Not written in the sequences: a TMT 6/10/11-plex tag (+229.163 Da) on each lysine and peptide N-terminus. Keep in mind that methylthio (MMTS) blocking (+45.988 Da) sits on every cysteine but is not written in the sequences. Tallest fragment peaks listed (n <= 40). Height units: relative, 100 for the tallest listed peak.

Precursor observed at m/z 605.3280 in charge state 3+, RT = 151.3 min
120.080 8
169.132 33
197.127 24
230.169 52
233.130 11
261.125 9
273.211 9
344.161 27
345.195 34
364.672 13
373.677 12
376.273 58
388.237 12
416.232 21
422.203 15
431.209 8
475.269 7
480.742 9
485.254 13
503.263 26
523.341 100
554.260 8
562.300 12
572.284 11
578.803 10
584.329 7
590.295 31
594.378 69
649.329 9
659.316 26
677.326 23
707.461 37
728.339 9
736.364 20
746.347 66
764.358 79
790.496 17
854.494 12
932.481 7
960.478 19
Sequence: DASSSSPVM(+15.99)LAFK
Reliability: 0.99
Formula: C74[13C]8H134N16[15N]2O25S
Precursor mass error: -4.2 ppm
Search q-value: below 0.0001
Species: Rattus norvegicus
Order not shown by the fragments: P7-V8
Fragment matches: 523.341 (y2) | 764.358 (b6) | 594.378 (y3) | 746.347 (b6-18) | 376.273 (y1) | 230.169 (cleaved tag) | 707.461 (y4) | 345.195 (b1) | 169.132 (int PV-28) | 590.295 (b4) | 344.161 (int PVM(+15.99)) | 659.316 (b5-18) | 503.263 (b3) | 197.127 (int PV) | 677.326 (b5) | 416.232 (b2) | 736.364 (a6) | 960.478 (b8) | 790.496 (y5-64) | 485.254 (b3-18) | 388.237 (a2) | 854.494 (y5) | 562.300 (a4) | 233.130 (int M(+15.99)L-28) | 572.284 (b4-18) | 649.329 (a5) | 261.125 (int M(+15.99)L) | 120.080 (immonium F) | 932.481 (a8) | 475.269 (a3)

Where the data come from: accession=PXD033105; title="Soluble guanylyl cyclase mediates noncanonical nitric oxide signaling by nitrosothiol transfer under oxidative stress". The study's record names Mus musculus and Rattus norvegicus. Digestion enzyme: trypsin. The mass spectrometer used for acquisition was Q Exactive HF.